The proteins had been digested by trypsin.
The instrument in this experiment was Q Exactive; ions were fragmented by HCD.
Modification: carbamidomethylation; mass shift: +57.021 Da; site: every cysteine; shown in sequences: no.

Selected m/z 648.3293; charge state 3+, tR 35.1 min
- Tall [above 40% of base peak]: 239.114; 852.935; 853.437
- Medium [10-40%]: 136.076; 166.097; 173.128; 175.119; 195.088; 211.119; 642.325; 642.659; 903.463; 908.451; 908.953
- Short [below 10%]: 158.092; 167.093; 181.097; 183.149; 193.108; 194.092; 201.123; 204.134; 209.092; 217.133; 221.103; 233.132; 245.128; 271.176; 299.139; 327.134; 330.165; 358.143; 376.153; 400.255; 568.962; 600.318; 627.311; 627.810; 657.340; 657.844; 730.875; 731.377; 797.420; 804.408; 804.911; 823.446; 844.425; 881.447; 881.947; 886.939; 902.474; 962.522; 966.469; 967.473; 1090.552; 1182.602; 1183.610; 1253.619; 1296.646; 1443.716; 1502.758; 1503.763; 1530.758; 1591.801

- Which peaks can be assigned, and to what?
  y1+ 175.12
y6+ 823.45
y9++ 600.32
y10++ 657.34
y11++ 730.88
y12++ 804.41
y13++ 852.94
y13+++ 568.96
y14++ 903.46
b2+ 239.11
y1-NH3+ 158.09
y2-NH3+ 271.18
y7-NH3+ 962.52
y9-NH3+ 1182.60
y10-NH3+ 1296.65
y11-NH3+ 1443.72
y13-NH3++ 844.43
b2-H2O+ 221.10
a2+ 211.12
prec-H2O+++ 642.33
prec-NH3+++ 642.66
internal PF-CO 217.13
internal PF 245.13
Y immonium 136.08
y10++ M+1 657.84
y11++ M+1 731.38
y12++ M+1 804.91
y13++ M+1 853.44
y9-NH3+ M+1 1183.61

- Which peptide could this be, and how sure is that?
  * HTPFFNGYRPQFYIR (0.99)